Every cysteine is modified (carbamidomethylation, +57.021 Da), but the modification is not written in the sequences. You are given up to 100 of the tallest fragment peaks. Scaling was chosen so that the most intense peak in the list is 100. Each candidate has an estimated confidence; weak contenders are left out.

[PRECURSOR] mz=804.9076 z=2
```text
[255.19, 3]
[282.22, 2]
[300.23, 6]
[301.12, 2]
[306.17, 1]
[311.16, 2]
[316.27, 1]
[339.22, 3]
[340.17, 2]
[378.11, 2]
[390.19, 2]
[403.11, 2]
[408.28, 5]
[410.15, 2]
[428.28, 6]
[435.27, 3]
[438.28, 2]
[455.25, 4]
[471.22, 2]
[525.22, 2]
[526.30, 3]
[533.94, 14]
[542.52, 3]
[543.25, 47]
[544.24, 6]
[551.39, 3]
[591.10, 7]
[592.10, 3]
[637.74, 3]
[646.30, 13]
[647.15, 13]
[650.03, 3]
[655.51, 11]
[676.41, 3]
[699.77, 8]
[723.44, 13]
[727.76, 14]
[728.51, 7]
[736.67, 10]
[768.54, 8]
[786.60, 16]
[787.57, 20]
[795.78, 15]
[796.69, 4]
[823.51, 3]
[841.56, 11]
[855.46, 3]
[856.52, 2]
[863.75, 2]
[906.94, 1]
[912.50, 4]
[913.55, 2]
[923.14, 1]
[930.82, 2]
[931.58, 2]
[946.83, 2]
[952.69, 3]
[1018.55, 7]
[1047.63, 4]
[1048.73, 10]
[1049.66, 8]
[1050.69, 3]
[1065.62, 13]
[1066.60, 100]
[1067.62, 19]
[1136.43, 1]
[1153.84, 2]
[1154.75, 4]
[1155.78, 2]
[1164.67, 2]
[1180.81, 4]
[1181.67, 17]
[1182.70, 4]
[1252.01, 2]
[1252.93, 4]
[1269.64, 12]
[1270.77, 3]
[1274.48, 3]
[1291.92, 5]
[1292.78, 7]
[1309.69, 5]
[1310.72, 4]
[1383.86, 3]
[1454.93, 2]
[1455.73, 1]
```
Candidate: YK[+8.0142]QDPQSYK[+8.0142]DNAK[+8.0142] (near certain)
Modified residues: a heavy SILAC label on K2, a heavy SILAC label on K9 and a heavy SILAC label on K13
Molecular formula: C51[13C]18H105N13[15N]6O24
Error: +0.0 ppm
Cleavages seen: 9 of 12
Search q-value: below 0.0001
From protein: Uncharacterized protein (NWMN_1645, A0A0H3K8U0)
Residues: 38-50
Order taken from the database: P5-Q6, N11-K13
Assignments: y4 455.25; y7 841.56; y9 1066.60; y9^2+ 533.94; y10 1181.67; y11 1309.69; y11^2+ 655.51; y12^2+ 723.44; b2 300.23; b3 428.28; b4 543.25; b6 768.54; b7 855.46; b8 1018.55; b9 1154.75; b10 1269.64; y4-NH3 438.28; y7-H2O 823.51; y11-H2O^2+ 646.30; b2-H2O 282.22; b4-NH3 526.30; parent-H2O^2+ 795.78; b4 isotope 544.24; b7 isotope 856.52; y9 isotope 1067.62; b9 isotope 1155.78; y10 isotope 1182.70; b10 isotope 1270.77; y11 isotope 1310.72

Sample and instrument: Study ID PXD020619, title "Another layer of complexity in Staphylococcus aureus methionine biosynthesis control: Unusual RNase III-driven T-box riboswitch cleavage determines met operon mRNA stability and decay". The sample was obtained from Staphylococcus aureus subsp. aureus str. Newman. Experimental condition: strain: Newman; material: cells; medium: chemically defined medium without methionine; treatment: methionine addition after methionine deprivation; dose: 10 mM methionine. The protease here was trypsin. The fragment scans are low resolution (about ±0.5 m/z).